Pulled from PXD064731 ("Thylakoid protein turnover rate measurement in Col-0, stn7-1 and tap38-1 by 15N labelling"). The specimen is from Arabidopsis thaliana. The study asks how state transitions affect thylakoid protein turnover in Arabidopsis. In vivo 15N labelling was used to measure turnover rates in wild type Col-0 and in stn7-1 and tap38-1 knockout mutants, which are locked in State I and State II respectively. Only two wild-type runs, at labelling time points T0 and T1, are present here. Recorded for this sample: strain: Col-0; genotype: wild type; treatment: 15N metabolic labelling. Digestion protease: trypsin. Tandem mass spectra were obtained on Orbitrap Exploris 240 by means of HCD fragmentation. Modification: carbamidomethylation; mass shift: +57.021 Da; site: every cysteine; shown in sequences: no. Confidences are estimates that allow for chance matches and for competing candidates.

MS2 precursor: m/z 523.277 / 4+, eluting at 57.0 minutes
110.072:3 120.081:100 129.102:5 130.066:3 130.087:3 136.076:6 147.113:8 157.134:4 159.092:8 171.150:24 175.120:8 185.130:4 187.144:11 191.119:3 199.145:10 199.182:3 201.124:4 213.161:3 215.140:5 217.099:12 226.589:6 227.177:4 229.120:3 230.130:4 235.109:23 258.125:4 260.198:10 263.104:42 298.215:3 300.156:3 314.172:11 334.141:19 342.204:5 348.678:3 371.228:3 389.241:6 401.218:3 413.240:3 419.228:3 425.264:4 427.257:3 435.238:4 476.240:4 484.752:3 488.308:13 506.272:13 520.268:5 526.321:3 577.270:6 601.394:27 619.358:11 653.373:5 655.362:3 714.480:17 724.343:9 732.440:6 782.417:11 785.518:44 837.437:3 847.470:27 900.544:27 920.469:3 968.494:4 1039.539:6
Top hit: YRQEFLTIAWEEVHLR
Match confidence: 99%
Mods: none | Theoretical neutral mass: 2089.0745 Da | Intensity explained: 29% | Bonds covered: 9 of 15 | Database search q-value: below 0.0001 | Order not shown by the fragments: Y1-E4, T7-I8, E12-V13, H14-L15
Assigned peaks: {"110.072": "immonium H", "120.081": "immonium F", "136.076": "immonium Y", "159.092": "immonium W", "175.120": "y1", "425.264": "y3", "476.240": "y7-NH3++", "484.752": "y7++", "520.268": "y8++", "577.270": "b4", "653.373": "y5", "724.343": "b5", "782.417": "y6", "837.437": "b6", "920.469": "b7-H2O", "968.494": "y7", "1039.539": "y8"}
Likely co-fragmented peptide: VVDLLAPYR (2+), giving b2 199.145, b3 314.172, b4 427.257, y3 435.238, y4 506.272, y5 619.358, y6 732.440, y7 847.470